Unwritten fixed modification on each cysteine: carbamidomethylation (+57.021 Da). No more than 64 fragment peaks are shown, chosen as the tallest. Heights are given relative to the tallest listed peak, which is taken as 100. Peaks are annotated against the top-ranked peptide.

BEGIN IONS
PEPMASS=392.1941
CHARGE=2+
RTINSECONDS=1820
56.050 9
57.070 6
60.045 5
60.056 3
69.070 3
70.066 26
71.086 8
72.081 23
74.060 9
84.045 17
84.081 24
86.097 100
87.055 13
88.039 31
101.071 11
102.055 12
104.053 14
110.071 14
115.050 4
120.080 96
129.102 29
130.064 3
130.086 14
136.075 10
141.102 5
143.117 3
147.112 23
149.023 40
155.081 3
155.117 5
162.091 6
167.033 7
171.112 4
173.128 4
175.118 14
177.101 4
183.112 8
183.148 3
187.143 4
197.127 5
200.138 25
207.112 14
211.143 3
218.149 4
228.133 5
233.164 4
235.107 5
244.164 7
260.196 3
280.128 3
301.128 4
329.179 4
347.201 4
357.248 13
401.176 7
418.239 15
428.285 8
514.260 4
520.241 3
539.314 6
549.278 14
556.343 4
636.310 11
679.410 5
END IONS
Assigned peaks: {"y1": 175.118, "y3": 347.201, "y4": 418.239, "y5": 549.278, "y6": 636.310, "b2": 235.107, "a2": 207.112, "immonium S": 60.045, "immonium T": 74.060, "immonium M": 104.053, "immonium F": 120.080}
Proposed peptides:
* FSMAATR | strong
Modifications: none
Chemical formula: C33H54N10O10S
Calculated monoisotopic mass: 782.3745 Da
Explained intensity: 25%
Residues whose order the peaks leave open: A5-T6

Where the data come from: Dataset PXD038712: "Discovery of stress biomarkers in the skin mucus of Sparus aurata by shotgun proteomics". The specimen is from Sparus aurata. Conditions of this sample: material: skin mucus; treatment: hypoxia. Proteins were cut into peptides with trypsin. The data come from Q Exactive.